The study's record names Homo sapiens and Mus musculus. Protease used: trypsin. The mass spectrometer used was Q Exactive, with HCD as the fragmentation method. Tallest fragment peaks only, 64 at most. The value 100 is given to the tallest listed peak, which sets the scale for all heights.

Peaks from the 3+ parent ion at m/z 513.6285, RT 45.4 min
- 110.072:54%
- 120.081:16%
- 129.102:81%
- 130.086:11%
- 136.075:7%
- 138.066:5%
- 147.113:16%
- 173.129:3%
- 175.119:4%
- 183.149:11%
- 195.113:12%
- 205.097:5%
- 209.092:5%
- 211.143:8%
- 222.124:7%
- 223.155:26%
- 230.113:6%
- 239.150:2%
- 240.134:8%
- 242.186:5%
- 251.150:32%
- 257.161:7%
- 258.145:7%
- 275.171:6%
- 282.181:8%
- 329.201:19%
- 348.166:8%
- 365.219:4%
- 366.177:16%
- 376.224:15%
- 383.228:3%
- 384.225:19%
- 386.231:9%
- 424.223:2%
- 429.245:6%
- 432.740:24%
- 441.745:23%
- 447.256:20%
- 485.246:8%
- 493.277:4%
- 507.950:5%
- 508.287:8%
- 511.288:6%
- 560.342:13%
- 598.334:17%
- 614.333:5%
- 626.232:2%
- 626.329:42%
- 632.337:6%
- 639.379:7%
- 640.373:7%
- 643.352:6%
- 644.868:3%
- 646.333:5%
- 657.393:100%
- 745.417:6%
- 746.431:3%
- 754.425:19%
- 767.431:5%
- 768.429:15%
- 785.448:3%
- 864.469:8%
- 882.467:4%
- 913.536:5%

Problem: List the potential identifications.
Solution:
  HLDFLKQPLATQK [0.99]

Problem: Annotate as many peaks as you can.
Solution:
m/z 147.113: y1
m/z 275.171: y2
m/z 447.256: y4
m/z 560.342: y5
m/z 657.393: y6
m/z 329.201: y6^2+
m/z 785.448: y7
m/z 644.868: y11^2+
m/z 251.150: b2
m/z 366.177: b3
m/z 626.329: b5
m/z 754.425: b6
m/z 441.745: b7^2+
m/z 129.102: y1-H2O
m/z 130.086: y1-NH3
m/z 257.161: y2-H2O
m/z 258.145: y2-NH3
m/z 429.245: y4-H2O
m/z 639.379: y6-H2O
m/z 640.373: y6-NH3
m/z 768.429: y7-NH3
m/z 384.225: y7-H2O^2+
m/z 348.166: b3-H2O
m/z 864.469: b7-H2O
m/z 432.740: b7-H2O^2+
m/z 223.155: a2
m/z 598.334: a5
m/z 507.950: precursor-NH3^3+
m/z 183.149: int. PL-CO
m/z 211.143: int. PL
m/z 230.113: int. TQ
m/z 242.186: int. LK
m/z 282.181: int. PLA
m/z 383.228: int. PLAT
m/z 511.288: int. PLATQ
m/z 110.072: imm(H)
m/z 120.081: imm(F)
m/z 508.287: precursor-NH3^3+ isotope

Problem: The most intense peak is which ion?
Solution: The m/z 657.393 peak is y6, meaning the last 6 residues (PLATQK), charge 1+.

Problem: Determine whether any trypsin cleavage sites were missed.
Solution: Missed cleavage count: 1; located after K6.

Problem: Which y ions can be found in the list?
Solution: y1, y2, y4, y5, y6, y7 and y11.